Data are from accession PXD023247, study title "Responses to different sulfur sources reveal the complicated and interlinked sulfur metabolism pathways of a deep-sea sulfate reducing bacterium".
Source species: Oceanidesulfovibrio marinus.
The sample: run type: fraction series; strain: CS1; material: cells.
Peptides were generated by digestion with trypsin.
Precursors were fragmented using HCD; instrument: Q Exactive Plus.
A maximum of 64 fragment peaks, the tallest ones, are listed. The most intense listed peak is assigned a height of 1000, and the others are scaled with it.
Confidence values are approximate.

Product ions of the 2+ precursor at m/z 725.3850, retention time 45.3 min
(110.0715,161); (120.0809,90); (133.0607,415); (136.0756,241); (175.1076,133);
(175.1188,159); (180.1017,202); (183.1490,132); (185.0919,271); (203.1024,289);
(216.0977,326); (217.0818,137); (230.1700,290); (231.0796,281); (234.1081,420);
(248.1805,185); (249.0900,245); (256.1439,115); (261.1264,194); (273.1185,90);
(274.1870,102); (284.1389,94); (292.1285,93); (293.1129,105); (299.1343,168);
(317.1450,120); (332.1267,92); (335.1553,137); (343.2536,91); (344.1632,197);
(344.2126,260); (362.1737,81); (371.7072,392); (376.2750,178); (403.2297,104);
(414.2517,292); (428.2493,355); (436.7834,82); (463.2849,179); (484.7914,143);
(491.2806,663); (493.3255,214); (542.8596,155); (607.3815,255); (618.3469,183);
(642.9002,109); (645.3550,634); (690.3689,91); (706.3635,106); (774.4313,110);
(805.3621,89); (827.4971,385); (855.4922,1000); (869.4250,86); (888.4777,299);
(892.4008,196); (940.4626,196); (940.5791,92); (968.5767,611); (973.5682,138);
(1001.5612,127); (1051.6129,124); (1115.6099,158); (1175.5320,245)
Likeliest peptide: (tmt)-NFPGPILM(ox)TTN
Reliability: high
Next best: none
Mods: a TMT 6/10/11-plex tag on the N-terminus and oxidation on M8
Molecular formula: C62[13C]4H105N14[15N]O19S
Backbone bonds with an ion: 8 of 10
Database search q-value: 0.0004
What each peak is: immonium F 120.0809, y1+ 133.0607, y2-H2O+ 216.0977, y2-NH3+ 217.0818, cleaved tag 230.1700, y2+ 234.1081, y3-H2O+ 317.1450, y3+ 335.1553, internal LM(ox)T-H2O 344.1632, b1+ 344.2126, internal LM(ox)T 362.1737, a2+ 463.2849, b2+ 491.2806, b4+ 645.3550, a6+ 827.4971, b6+ 855.4922, a7+ 940.5791, b7+ 968.5767, b8-CH4SO+ 1051.6129, b8+ 1115.6099